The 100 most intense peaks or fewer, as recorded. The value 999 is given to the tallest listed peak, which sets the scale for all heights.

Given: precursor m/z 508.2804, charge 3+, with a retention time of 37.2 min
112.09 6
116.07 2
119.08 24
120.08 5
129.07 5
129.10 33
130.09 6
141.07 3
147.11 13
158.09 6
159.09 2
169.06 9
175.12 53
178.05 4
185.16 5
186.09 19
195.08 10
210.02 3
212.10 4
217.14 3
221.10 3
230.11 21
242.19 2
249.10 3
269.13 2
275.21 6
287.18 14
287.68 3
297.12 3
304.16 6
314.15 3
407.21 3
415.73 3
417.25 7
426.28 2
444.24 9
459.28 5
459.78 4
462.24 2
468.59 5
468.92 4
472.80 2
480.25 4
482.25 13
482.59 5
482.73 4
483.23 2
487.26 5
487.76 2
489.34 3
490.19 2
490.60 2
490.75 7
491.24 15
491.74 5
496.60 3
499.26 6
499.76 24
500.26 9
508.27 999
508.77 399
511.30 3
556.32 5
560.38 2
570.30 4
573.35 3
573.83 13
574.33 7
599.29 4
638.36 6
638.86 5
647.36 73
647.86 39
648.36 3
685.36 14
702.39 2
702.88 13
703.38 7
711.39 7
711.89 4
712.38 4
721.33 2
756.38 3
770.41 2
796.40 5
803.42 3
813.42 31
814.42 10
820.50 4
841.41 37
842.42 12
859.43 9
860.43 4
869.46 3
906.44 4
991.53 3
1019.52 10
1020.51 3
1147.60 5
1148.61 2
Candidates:
1. TQFSDRDLATLKK, 0.99
Modifications: none
Molecular formula: C66H111N19O22
Calculated mass: 1521.8151 Da
Bonds covered: 8 of 12
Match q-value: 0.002
From protein: Highly divergent homeobox (HDX, Q7Z353)
Peak annotations:
112.09,immonium R-NH3
120.08,immonium F
129.10,y1-H2O
130.09,y1-NH3
147.11,y1
212.10,b2-H2O
230.11,b2
275.21,y2
472.80,y8 2+
489.34,y4
560.38,y5
573.83,y10 2+
574.33,y10 2+ isotope
638.36,y11-H2O 2+
638.86,y11-H2O 2+ isotope
647.36,y11 2+
647.86,y11 2+ isotope
648.36,y11 2+ 2nd isotope
702.39,y12-H2O 2+
702.88,y12-NH3 2+
703.38,y12-NH3 2+ isotope
711.39,y12 2+
711.89,y12 2+ isotope

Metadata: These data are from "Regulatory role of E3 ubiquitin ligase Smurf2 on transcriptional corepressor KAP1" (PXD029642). Sample organism: Homo sapiens. Recorded for this sample: strain: HEK293T; material: cells; genotype: FLAG-KAP1 overexpression. The peptides come from proteins digested with trypsin. Fragmentation by HCD; spectra measured on Q Exactive.